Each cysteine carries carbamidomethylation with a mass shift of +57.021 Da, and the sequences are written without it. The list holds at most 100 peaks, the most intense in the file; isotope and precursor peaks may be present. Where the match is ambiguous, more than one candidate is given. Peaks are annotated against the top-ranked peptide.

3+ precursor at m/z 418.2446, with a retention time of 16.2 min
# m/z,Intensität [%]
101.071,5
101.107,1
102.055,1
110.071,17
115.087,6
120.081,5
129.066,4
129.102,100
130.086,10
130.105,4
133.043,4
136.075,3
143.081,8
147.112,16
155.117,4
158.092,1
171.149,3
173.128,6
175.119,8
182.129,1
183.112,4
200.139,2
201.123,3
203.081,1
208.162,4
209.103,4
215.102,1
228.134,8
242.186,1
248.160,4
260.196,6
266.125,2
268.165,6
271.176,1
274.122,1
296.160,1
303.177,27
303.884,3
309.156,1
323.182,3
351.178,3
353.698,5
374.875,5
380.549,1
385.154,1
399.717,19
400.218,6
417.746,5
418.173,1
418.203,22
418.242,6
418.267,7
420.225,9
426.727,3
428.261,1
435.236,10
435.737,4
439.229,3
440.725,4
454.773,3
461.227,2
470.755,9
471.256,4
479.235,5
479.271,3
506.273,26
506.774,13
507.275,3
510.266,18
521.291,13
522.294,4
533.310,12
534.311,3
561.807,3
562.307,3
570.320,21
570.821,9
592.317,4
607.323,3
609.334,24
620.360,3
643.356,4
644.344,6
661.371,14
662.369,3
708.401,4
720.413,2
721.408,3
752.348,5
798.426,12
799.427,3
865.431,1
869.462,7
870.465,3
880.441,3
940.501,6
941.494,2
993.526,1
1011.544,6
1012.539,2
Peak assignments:
101.071  imm Q
101.107  imm K
110.071  imm H
129.102  y1-H2O
130.086  y1-NH3
130.105  y1-H2O M+1
133.043  imm C(cam)
147.112  y1
242.186  b2
260.196  y2
271.176  int KAA
351.178  int AAAH
380.549  y10^3
399.717  y6^2
400.218  y6^2 M+1
418.242  precursor^3
420.225  y3
426.727  y7-NH3^2
435.236  y7^2
435.737  y7^2 M+1
470.755  y8^2
471.256  y8^2 M+1
506.273  y9^2
506.774  y9^2 M+1
507.275  y9^2 M+2
533.310  y4
534.311  y4 M+1
561.807  y10-NH3^2
562.307  y10-NH3^2 M+1
570.320  y10^2
570.821  y10^2 M+1
644.344  y5-NH3
661.371  y5
662.369  y5 M+1
720.413  b7
798.426  y6
799.427  y6 M+1
869.462  y7
870.465  y7 M+1
940.501  y8
993.526  b9
1011.544  y9
1012.539  y9 M+1
Best hit: IKAAAHQLCLK 0.99
Mods: only the fixed ones
Calculated monoisotopic mass: 1251.7122 Da
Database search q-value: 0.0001
Source protein: PDZ and LIM domain protein 3 (PDLIM3, Q53GG5)
Organism: Homo sapiens
Measured neutral mass: 1251.712 Da

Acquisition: Biological source: Homo sapiens. Conditions of this sample: material: right atrium biopsy; clinical group: mitral valve regurgitation; fraction: 12. The peptides result from digestion with trypsin. Acquisition: HCD on Q Exactive.